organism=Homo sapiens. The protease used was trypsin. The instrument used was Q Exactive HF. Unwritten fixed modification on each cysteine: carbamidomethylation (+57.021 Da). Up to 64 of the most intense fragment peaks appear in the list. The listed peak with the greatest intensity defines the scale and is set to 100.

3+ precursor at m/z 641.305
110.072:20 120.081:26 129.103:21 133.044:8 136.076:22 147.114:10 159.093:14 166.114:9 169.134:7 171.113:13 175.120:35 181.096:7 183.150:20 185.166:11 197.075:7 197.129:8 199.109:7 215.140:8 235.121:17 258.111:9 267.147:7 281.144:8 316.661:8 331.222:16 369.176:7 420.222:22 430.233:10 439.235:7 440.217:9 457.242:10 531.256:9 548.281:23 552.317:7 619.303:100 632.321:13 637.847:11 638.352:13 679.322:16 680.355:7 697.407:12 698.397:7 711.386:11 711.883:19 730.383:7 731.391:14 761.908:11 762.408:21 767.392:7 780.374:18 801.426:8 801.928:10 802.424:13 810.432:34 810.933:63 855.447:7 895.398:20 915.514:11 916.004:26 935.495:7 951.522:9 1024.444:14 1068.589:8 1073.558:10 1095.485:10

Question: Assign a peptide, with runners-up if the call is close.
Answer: QGTVALQEAQ[Deamidated]DTMQGTSR (prob. 98%)

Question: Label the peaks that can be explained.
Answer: [(175.120, "y1"), (369.176, "b4-NH3"), (420.222, "y4"), (439.235, "b5-H2O"), (440.217, "b5-NH3"), (457.242, "b5"), (531.256, "y5-NH3"), (548.281, "y5"), (552.317, "b6-H2O"), (679.322, "y6"), (780.374, "y7"), (895.398, "y8"), (1024.444, "y9"), (1095.485, "y10")]

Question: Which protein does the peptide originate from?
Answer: Laminin subunit beta-3 (LAMB3, Q13751), residues 989 to 1006.

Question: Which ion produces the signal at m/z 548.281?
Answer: Identity of m/z 548.281: y5 - the last 5 residues (QGTSR), charge 1+.

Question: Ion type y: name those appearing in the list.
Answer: y1, y4, y5, y6, y7, y8, y9 and y10.